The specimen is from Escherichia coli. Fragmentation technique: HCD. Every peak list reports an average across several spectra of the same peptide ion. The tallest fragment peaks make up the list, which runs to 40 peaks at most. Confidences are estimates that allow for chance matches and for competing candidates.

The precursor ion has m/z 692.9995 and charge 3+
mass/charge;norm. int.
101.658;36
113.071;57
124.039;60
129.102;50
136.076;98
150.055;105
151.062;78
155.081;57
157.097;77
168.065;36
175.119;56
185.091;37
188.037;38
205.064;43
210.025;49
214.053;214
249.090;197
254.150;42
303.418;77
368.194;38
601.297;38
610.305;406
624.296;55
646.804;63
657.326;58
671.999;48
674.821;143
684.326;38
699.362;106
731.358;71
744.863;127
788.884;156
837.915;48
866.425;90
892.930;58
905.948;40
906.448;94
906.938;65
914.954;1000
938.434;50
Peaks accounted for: 175.119 is y1 +R, 624.296 is y12++, 674.821 is y13++ +T, 731.358 is y14++ +L, 866.425 is y17++ +GVN, 914.954 is y18++ +P, 610.305 is y18+++, 249.090 is b2 +TM[Oxidation], 905.948 is y18-H2O++, 906.448 is y18-NH3++, 185.091 is b2-CH4SO, 129.102 is GV-CO internal, 155.081 is PG internal, 157.097 is GV internal, 254.150 is PGV internal, 368.194 is PGVN internal, 906.938 is y18-NH3++ isotope
Candidates:
* TM[Oxidation]PGVNLTGNSTSGQRGNNR (confidence 90%)
Modifications: oxidation on M2
Molecular formula: C80H137N31O32S
Monoisotopic mass: 2075.9767 Da
Residues the ladder does not order: T1-M2, G4-N6, G9-N19